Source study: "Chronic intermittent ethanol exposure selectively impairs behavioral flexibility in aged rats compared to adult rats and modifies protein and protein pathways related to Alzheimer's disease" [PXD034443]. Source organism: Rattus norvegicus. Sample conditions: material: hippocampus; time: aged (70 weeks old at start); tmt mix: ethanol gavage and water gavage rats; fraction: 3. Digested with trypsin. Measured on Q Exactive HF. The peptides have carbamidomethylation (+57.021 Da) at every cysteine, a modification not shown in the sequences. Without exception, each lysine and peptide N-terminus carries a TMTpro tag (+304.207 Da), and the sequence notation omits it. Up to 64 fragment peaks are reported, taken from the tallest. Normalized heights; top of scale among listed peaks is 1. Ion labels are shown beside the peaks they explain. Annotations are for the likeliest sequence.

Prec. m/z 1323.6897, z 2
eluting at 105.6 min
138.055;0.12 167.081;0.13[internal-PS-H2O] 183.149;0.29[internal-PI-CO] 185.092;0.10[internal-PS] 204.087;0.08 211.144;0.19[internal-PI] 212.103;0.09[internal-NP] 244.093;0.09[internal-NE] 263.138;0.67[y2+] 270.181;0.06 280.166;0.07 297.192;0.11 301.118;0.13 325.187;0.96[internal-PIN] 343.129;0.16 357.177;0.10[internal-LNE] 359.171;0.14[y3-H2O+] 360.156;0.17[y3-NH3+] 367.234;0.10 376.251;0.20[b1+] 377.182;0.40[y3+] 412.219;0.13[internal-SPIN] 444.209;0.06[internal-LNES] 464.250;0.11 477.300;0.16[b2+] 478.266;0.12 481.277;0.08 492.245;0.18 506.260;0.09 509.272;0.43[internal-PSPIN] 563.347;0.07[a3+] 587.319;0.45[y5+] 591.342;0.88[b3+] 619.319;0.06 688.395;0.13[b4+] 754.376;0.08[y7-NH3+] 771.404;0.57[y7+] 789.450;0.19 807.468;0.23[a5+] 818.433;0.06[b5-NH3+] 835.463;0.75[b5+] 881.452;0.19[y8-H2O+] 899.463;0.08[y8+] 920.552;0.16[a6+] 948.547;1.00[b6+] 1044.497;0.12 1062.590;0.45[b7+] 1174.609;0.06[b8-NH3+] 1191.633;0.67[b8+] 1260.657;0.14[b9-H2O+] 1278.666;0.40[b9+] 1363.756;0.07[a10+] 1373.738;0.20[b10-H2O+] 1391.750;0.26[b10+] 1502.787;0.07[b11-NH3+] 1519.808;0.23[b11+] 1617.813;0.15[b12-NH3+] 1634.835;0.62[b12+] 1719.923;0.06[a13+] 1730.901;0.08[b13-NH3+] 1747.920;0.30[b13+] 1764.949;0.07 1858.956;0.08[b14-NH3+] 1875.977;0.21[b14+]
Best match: ATNPFLNESLQDIQPSPINPF (very strong)
Formula: C114[13C]7H185N27[15N]2O37 | Theoretical neutral mass: 2645.3662 Da | Matched intensity: 88% | Bond coverage: 17 of 20 | Protein's organism: Rattus norvegicus | Stretches of unproven order: P15-S16, P17-I18, P20-F21